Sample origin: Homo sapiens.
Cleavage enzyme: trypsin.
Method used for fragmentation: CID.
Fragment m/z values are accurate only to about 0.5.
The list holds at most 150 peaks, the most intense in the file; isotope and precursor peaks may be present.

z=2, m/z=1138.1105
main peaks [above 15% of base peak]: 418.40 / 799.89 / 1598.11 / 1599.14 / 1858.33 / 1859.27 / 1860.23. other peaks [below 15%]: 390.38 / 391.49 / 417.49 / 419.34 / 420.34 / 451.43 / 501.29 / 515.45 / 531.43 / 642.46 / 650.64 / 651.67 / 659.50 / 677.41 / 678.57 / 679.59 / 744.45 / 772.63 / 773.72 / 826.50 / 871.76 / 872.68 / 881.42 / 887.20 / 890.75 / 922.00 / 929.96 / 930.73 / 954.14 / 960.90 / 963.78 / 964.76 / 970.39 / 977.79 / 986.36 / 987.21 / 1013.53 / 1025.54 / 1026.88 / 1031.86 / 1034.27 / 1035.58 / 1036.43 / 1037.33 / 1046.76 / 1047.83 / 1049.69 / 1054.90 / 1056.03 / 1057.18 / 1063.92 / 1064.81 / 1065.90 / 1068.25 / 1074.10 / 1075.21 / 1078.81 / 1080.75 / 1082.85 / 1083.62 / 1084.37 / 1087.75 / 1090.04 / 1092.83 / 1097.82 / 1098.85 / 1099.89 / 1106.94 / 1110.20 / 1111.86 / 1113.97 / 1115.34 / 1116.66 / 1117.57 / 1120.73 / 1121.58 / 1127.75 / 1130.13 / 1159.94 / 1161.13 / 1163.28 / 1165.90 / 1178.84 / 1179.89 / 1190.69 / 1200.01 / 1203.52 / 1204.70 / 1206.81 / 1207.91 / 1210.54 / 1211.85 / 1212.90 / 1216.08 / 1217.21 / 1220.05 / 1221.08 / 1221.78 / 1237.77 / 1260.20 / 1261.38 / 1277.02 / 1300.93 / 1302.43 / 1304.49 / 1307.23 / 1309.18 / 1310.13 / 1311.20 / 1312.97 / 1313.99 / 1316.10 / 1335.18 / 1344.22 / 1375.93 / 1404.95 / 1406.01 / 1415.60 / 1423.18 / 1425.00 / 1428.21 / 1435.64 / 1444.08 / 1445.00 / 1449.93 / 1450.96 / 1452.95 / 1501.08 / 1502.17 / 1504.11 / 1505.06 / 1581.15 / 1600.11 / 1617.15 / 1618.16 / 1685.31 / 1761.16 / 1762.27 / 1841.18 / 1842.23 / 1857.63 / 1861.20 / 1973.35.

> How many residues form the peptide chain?
It contains 17 residues.

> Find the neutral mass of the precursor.
Using (m/z − 1.00728) × 2, the mass is 2274.206 Da.

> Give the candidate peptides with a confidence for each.
1. [TMTpro]-IPYPGMTNPEVIQNLER (prob. 99%)

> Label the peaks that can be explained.
417.49: y3+, 659.50: y5+, 772.63: y6+, 871.76: y7+, 1097.82: y9+, 1211.85: y10+, 1312.97: y11+, 1598.11: y14+, 799.89: y14++, 1858.33: y16+, 929.96: y16++, 418.40: b1+, 678.57: b3+, 963.78: b6+, 1178.84: b8+, 1404.95: b10+, 1504.11: b11+, 1859.27: b14+, 1599.14: b12-H2O+, 1842.23: b14-NH3+, 390.38: a1+, 419.34: b1+ 13C, 679.59: b3+ 13C, 773.72: y6+ 13C, 964.76: b6+ 13C, 1098.85: y9+ 13C, 1179.89: b8+ 13C, 1406.01: b10+ 13C, 1505.06: b11+ 13C, 1860.23: b14+ 13C

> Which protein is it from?
Tyrosine-protein kinase Lck (LCK, P06239), residues 439 to 455.